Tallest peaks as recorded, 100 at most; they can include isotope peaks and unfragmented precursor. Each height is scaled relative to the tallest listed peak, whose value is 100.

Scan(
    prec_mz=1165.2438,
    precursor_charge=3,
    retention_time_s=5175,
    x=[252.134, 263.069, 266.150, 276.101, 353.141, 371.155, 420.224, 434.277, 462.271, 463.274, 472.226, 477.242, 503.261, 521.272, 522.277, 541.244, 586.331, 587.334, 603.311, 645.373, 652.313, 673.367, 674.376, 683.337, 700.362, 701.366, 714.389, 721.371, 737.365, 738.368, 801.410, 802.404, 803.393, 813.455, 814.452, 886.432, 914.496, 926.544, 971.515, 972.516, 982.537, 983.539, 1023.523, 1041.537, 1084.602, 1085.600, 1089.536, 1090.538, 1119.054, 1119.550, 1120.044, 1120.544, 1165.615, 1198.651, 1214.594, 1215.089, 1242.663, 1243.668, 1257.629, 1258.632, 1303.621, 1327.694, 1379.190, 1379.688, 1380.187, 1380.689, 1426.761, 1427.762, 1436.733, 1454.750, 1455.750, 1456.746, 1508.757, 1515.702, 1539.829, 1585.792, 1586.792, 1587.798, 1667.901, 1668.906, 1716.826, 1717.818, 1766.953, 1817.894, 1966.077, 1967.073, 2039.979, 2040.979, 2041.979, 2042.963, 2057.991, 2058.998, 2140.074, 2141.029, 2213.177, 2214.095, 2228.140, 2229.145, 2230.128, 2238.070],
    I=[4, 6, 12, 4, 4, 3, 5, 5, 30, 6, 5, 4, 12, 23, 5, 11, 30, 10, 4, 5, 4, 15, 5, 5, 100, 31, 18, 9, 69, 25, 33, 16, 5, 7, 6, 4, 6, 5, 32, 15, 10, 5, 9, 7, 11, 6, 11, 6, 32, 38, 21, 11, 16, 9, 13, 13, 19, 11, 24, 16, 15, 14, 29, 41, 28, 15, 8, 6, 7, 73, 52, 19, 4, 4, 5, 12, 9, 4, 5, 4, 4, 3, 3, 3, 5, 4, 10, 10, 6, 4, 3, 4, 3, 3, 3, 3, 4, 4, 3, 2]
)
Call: GAM[Oxidation]PPAPVPPGTPAPPGPATMMPDGTLGLTPPTTER (confidence 0.99)
Molecular formula: C153H245N39O48S3; Error: +0.1 ppm; Matched intensity: 74%; Cleavages seen: 17 of 35; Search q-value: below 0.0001; Protein match: Non-POU domain-containing octamer-binding protein (Nono, Q99K48); Protein's organism: Mus musculus; Order not fixed by the main ion series: G1-M3, P4-A6, P7-V8, P9-T12, P13-A14, P15-G17, P18-A19, P23-D24, G25-T26, P32-R36
Explained peaks: 252.134 int PPG | 266.150 int PPA | 276.101 b3 | 371.155 int PDGT | 420.224 int PAPPG | 462.271 int PPAPV | 463.274 int PPAPV iso1 | 521.272 int PPGTPA | 522.277 int PPGTPA iso1 | 541.244 b6 | 603.311 y5 | 673.367 b8-CH4SO | 674.376 b8-CH4SO iso1 | 683.337 y6-NH3 | 700.362 y6 | 701.366 y6 iso1 | 737.365 b8 | 738.368 b8 iso1 | 801.410 y7 | 914.496 y8 | 971.515 y9 | 972.516 y9 iso1 | 1084.602 y10 | 1085.600 y10 iso1 | 1089.536 b12 | 1090.538 b12 iso1 | 1119.054 y22^2+ | 1119.550 y22^2+ iso1 | 1120.044 y22^2+ iso2 | 1120.544 y22^2+ iso3 | 1242.663 y12 | 1243.668 y12 iso1 | 1257.629 b14 | 1258.632 b14 iso1 | 1379.190 y28^2+ | 1379.688 y28^2+ iso1 | 1380.187 y28^2+ iso2 | 1380.689 y28^2+ iso3 | 1436.733 y14-H2O | 1454.750 y14 | 1455.750 y14 iso1 | 1456.746 y14 iso2 | 1508.757 b17 | 1585.792 y15 | 1586.792 y15 iso1 | 1587.798 y15 iso2 | 1716.826 y16 | 1717.818 y16 iso1 | 1817.894 y17 | 2039.979 b22 | 2040.979 b22 iso1 | 2041.979 b22 iso2

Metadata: The sample derives from Mus musculus. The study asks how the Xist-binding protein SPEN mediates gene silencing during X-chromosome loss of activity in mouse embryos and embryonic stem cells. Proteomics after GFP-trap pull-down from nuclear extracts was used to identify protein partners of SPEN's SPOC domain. Experimental condition: material: nuclear extract; extract: GFP-trap immunoprecipitate. Digested with trypsin. Mass spectrometer: Q Exactive HF-X. Fragmentation method: HCD.